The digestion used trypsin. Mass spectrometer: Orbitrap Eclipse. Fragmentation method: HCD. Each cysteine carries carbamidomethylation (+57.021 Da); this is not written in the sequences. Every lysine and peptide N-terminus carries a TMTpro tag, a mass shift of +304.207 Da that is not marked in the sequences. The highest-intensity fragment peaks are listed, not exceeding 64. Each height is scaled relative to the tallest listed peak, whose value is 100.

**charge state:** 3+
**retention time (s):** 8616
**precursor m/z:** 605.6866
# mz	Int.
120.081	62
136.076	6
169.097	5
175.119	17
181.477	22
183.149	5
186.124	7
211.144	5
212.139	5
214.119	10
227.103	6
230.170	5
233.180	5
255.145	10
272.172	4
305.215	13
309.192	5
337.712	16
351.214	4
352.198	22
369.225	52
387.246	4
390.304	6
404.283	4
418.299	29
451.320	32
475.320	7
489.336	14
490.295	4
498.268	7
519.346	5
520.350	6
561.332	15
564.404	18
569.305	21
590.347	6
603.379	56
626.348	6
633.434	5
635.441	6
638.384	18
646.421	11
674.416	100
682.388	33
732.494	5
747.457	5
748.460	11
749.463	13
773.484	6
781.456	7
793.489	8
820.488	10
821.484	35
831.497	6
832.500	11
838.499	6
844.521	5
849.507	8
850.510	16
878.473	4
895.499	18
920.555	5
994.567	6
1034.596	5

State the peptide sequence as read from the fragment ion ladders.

The precursor has m/z 605.6866 and charge 3+, which gives a neutral mass of 1814.038 Da.

y ladder, read from the C-terminal end, beginning with water plus a proton (19.018):
y1 175.119: +156.101 = R
y2 272.172: +97.053 = P
y3 369.225: +97.053 = P
y4 498.268: +129.043 = E
y5 569.305: +71.037 = A
y6 682.388: +113.083 = L/I
y7 781.456: +99.068 = V
y8 895.499: +114.043 = N
y9 994.567: +99.068 = V
Final y -> MH+: 820.48 = residues left unassigned

b series, N-terminal end first, starting from the mass of a proton (1.007):
b1 418.299: +417.292 = L/I with the terminal +304.21
b2 489.336: +71.037 = A
b3 603.379: +114.043 = N
b4 674.416: +71.037 = A
b5 821.484: +147.068 = F
b6 920.555: +99.071 = V
b7 1034.596: +114.041 = N

With a calculated mass of 1814.038 Da, LANAFVNVLAEPPR is the matched peptide. Telling L from I takes more than these masses.

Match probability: 0.99
Assignments: 674.42 = b4; 120.08 = imm(F); 603.38 = b3; 369.23 = y3; 821.48 = b5; 682.39 = y6; 418.30 = b1; 352.20 = y3-NH3; 569.31 = y5; 895.50 = y8; 175.12 = y1; 489.34 = b2; 305.22 = whole tag; 646.42 = a4; 255.15 = y2-NH3; 214.12 = int. VN; 793.49 = a5; 781.46 = y7; 498.27 = y4; 186.12 = int. VN-CO; 390.30 = a1; 994.57 = y9; 227.10 = int. EP; 1034.60 = b7; 920.56 = b6; 351.21 = y3-H2O; 272.17 = y2; 878.47 = y8-NH3